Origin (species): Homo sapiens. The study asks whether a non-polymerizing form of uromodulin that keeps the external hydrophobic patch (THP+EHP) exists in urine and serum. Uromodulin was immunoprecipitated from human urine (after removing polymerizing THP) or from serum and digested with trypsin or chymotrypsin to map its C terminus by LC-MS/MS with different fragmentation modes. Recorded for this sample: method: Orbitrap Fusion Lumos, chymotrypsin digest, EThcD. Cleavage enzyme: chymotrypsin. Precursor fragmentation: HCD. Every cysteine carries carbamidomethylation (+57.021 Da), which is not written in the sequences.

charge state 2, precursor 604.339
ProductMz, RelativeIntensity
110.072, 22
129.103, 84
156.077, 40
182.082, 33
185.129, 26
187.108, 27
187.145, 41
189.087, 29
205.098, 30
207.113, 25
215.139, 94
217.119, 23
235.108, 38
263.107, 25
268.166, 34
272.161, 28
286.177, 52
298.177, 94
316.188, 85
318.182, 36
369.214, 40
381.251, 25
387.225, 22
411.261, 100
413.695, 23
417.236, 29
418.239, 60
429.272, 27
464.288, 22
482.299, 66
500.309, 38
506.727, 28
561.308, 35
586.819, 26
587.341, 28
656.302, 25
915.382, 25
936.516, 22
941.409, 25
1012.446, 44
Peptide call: TGINAISKKEF
Confidence: 60%
Lower-ranked matches: n/a
Observed mass: 1206.663 Da
Marked peaks:
mz,ion
272.161,b3
936.516,y8